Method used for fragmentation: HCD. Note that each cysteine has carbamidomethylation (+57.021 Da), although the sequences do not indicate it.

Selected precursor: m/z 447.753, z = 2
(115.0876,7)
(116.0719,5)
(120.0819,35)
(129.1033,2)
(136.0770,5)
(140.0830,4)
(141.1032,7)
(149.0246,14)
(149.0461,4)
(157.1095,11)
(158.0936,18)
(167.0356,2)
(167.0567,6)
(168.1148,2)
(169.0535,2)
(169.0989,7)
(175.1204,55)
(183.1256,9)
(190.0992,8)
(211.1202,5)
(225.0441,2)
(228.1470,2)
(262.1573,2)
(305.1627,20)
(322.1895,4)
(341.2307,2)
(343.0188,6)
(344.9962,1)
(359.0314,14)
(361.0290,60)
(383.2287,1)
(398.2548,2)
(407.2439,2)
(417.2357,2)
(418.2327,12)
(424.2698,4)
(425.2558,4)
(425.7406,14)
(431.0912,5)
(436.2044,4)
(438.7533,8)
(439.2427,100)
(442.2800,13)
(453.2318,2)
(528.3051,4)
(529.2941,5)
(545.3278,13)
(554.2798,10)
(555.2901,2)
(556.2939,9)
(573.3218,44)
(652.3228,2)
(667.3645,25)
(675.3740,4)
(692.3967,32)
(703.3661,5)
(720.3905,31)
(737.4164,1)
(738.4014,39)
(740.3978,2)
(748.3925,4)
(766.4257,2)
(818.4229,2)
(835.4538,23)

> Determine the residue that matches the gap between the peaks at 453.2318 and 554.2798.
The distance between the peaks is 101.0480, which fits the residue mass of threonine (T), 101.0477.

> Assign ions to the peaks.
m/z 175.1204: y1 +R
m/z 322.1895: y2 +F
m/z 453.2318: y3 +M
m/z 554.2798: y4 +T
m/z 667.3645: y5 +L
m/z 738.4014: y6 +A
m/z 228.1470: b2 +RA
m/z 341.2307: b3 +L
m/z 442.2800: b4 +T
m/z 573.3218: b5 +M
m/z 720.3905: b6 +F
m/z 157.1095: y1-H2O
m/z 158.0936: y1-NH3
m/z 305.1627: y2-NH3
m/z 436.2044: y3-NH3
m/z 211.1202: b2-NH3
m/z 424.2698: b4-H2O
m/z 425.2558: b4-NH3
m/z 556.2939: b5-NH3
m/z 703.3661: b6-NH3
m/z 545.3278: a5
m/z 692.3967: a6
m/z 438.7533: p-H2O(2+)
m/z 439.2427: p-NH3(2+)
m/z 120.0819: F immonium

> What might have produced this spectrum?
RALTMFR
Probability correct: 99%